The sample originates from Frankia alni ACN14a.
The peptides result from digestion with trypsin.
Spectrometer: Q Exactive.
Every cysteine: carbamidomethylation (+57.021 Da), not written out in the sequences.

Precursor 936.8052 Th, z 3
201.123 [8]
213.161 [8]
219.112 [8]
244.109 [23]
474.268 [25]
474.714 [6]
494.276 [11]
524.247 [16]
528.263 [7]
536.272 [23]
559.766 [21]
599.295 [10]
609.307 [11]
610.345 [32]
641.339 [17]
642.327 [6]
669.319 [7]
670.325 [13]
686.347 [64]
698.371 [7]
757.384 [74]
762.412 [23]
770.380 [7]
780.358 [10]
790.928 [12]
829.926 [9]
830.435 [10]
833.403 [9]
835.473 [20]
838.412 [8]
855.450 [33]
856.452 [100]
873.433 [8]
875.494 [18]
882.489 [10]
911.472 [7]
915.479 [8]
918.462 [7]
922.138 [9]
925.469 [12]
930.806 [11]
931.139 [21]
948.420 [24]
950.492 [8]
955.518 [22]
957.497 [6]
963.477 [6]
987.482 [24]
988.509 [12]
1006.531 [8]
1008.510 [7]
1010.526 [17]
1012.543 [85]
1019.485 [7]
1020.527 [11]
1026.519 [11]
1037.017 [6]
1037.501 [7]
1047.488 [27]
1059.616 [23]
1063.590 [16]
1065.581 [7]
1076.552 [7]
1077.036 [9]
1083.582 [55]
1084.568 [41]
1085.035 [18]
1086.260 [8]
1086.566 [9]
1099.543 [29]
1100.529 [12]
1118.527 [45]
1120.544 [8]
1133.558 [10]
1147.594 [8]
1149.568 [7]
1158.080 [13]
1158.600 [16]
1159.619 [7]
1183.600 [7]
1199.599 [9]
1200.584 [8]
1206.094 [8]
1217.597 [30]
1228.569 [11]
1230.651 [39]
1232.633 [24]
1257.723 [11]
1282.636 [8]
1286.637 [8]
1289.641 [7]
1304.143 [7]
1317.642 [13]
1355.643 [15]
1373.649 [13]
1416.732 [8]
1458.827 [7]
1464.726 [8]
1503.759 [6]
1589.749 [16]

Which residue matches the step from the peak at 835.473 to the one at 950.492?
A residue mass of 115.027, that of aspartate (D), matches the observed gap of 115.019.

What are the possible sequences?
LAGRQDELTDEVFDRIDVLETFAR
Reliability: probable, 90%

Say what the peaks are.
1084.568 = y18++; 855.450 = y14++; 610.345 = y10++; 1099.543 = b10; 987.482 = b17++; 931.139 = prec-NH3+++; 835.473 = y7; 1085.035 = b19-NH3++; 641.339 = b6; 1589.749 = b14; 1063.590 = y9; 1158.080 = b20++; 1317.642 = b23++; 790.928 = y13++; 930.806 = prec-H2O+++; 1228.569 = b11; 494.276 = y4; 1133.558 = y19-NH3++; 1199.599 = b21-H2O++; 950.492 = y8; 873.433 = b15++; 1464.726 = y12-NH3; 1200.584 = a11; 1206.094 = y20++; 1149.568 = b20-NH3++; 1304.143 = y22-NH3++; 770.380 = b7; 1037.017 = b18++; 963.477 = y16++
Probably co-isolated: AFAHTAAYDVAVSSWFAGVVAPDEVAR, 3+, precursor 936.46. Ions: 219.112 = b2; 474.268 = y4; 599.295 = b6; 686.347 = y6; 757.384 = y7; 856.452 = y8; 948.420 = b9; 955.518 = y9; 1012.543 = y10; 1047.488 = b10; 1083.582 = y11; 1118.527 = b11; 1217.597 = b12; 1230.651 = y12; 1416.732 = y13; 1503.759 = y14